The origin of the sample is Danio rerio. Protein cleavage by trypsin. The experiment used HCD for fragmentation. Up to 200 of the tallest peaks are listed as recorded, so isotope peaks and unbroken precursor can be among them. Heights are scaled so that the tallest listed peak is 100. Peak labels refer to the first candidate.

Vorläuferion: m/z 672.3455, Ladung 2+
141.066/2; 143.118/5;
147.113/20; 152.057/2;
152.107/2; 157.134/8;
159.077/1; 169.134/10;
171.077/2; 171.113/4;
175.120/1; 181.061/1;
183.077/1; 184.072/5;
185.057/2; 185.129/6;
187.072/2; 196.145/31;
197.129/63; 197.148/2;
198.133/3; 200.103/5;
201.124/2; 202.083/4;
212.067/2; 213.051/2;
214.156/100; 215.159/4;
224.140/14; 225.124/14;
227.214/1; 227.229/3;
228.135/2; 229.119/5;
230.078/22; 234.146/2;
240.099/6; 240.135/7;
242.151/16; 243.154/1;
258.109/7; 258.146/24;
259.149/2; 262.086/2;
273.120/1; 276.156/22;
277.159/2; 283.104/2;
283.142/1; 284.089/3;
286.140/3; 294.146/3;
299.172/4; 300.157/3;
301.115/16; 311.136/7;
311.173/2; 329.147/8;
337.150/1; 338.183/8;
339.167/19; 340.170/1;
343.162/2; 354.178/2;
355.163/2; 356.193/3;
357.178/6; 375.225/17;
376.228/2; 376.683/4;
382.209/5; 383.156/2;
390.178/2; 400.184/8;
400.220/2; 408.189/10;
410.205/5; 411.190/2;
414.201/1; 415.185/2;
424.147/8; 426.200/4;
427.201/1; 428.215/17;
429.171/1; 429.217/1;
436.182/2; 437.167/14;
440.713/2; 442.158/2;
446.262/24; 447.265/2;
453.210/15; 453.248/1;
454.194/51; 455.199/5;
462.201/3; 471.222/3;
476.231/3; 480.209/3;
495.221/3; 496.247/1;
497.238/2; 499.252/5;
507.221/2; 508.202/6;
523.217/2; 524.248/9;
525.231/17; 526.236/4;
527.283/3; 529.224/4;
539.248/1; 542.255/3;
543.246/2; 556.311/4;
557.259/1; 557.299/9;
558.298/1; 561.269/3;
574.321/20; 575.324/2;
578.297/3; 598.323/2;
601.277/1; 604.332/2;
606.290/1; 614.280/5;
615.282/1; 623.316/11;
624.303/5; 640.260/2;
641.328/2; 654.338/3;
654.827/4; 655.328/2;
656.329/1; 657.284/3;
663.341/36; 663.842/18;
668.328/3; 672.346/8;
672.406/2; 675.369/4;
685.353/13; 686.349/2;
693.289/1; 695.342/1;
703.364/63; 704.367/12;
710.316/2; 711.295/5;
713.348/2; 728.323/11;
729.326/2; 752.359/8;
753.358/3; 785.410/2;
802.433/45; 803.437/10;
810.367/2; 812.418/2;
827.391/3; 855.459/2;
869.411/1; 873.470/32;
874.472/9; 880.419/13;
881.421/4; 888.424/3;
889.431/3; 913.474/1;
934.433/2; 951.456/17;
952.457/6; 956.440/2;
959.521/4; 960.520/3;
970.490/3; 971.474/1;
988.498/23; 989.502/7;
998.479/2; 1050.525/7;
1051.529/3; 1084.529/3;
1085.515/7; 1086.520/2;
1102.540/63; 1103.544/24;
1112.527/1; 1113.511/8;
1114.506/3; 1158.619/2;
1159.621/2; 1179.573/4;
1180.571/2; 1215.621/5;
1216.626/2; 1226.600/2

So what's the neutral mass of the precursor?
Take the m/z, subtract 1.00728, multiply what remains by 2, and you get 1342.676 Da.

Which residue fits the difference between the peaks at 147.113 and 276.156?
For a gap of 129.043, the match is glutamate (E), with residue mass 129.043.

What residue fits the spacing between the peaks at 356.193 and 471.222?
For a gap of 115.029, the match is aspartate (D), with residue mass 115.027.

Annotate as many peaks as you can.
143.12 AV-CO internal, 147.11 y1, 159.08 DA-CO internal, 171.11 AV internal, 187.07 DA internal, 200.10 QA internal, 201.12 VE-CO internal, 202.08 ND-CO internal, 214.16 a2, 215.16 a2 isotope, 224.14 b2-H2O, 225.12 b2-NH3, 228.14 IN internal, 229.12 VE internal, 230.08 ND internal, 240.10 EQ-H2O internal, 242.15 b2, 243.15 b2 isotope, 258.11 EQ internal, 258.15 y2-H2O, 259.15 y2-H2O isotope, 276.16 y2, 277.16 y2 isotope, 286.14 DAV internal, 299.17 QAV internal, 300.16 AVE internal, 301.12 NDA internal, 311.14 EQA-H2O internal, 329.15 EQA internal, 338.18 b3-H2O, 339.17 b3-NH3, 340.17 b3-NH3 isotope, 343.16 IND internal, 356.19 b3, 357.18 VEQ internal, 375.23 y3, 376.23 y3 isotope, 400.18 NDAV internal, 414.20 INDA internal, 415.19 DAVE internal, 428.22 AVEQ internal, 429.22 AVEQ internal isotope, 446.26 y4, 447.27 y4 isotope, 453.21 b4-H2O, 454.19 b4-NH3, 455.20 b4-NH3 isotope, 471.22 b4, 524.25 b5-H2O, 525.23 b5-NH3, 526.24 b5-NH3 isotope, 542.26 b5, 556.31 y5-H2O, 557.30 y5-NH3, 558.30 y5-NH3 isotope, 574.32 y5, 575.32 y5 isotope, 623.32 b6-H2O, 624.30 b6-NH3, 641.33 b6, 663.34 prec-H2O(2+), 663.84 prec-H2O(2+) isotope, 672.35 prec(2+), 685.35 y6-H2O, 703.36 y6, 704.37 y6 isotope, 752.36 b7-H2O, 753.36 b7-H2O isotope, 785.41 y7-NH3, 802.43 y7, 803.44 y7 isotope, 855.46 y8-H2O, 873.47 y8, 874.47 y8 isotope, 880.42 b8-H2O, 881.42 b8-H2O isotope, 951.46 b9-H2O, 952.46 b9-H2O isotope, 970.49 y9-H2O, 971.47 y9-NH3, 988.50 y9, 989.50 y9 isotope, 1050.53 b10-H2O, 1051.53 b10-H2O isotope, 1084.53 y10-H2O, 1085.52 y10-NH3, 1086.52 y10-NH3 isotope, 1102.54 y10, 1103.54 y10 isotope, 1179.57 b11-H2O, 1180.57 b11-H2O isotope, 1215.62 y11, 1216.63 y11 isotope

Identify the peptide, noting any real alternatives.
QINDAVEQAVEK
How sure: 0.99